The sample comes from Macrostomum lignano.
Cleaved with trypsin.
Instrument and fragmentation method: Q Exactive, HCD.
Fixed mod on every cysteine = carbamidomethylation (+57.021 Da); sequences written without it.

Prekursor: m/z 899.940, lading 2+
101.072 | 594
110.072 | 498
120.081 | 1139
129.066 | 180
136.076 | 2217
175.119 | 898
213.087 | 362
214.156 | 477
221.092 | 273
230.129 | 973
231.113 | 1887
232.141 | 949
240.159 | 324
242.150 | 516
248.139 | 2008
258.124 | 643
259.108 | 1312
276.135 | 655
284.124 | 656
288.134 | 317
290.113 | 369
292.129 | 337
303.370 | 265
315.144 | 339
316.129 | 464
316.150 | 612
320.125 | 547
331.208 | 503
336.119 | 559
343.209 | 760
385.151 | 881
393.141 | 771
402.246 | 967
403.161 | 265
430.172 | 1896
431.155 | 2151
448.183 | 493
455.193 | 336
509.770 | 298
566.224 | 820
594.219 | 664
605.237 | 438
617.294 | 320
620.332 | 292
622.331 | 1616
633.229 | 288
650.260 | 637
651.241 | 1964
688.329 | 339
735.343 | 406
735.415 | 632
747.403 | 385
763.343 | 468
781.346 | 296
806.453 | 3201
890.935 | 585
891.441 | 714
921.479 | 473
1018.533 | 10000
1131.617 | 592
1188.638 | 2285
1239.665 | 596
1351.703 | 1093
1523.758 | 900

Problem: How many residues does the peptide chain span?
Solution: 17 residues long.

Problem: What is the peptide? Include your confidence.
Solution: QFGDYGLPDALGYAVGR
Match confidence: very strong

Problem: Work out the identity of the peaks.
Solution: 1018.533 [y(10)], 806.453 [y(8)], 1188.638 [y(12)], 136.076 [imm. Y], 431.155 [b(4)-NH3], 248.139 [a(2)], 651.241 [b(6)-NH3], 430.172 [b(4)-H2O], 622.331 [y(6)], 259.108 [b(2)-NH3], 120.081 [imm. F], 1351.703 [y(13)], 402.246 [y(4)], 232.141 [y(2)], 1523.758 [y(15)], 175.119 [y(1)], 393.141 [internal GDYG], 891.441 [prec-H2O²⁺ iso1], 594.219 [b(5)-NH3], 284.124 [internal PDA], 276.135 [b(2)], 258.124 [b(2)-H2O], 650.260 [b(6)-H2O], 735.415 [y(7)], 101.072 [a(1)], 1131.617 [y(11)], 890.935 [prec-H2O²⁺], 336.119 [internal GDY], 320.125 [internal FGD], 242.150 [internal ALG], 331.208 [y(3)], 448.183 [b(4)], 921.479 [y(9)], 763.343 [b(7)-H2O], 316.129 [b(3)-NH3], 213.087 [internal PD], 315.144 [b(3)-H2O], 292.129 [internal GYA], 617.294 [internal PDALGY], 509.770 [y(10)²⁺], 781.346 [b(7)], 221.092 [internal YG]

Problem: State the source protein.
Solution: Threonine--tRNA ligase (A0A1I8H7V1), residues 65 to 81 (shared; other genes: 4).

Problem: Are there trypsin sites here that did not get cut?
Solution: It has none.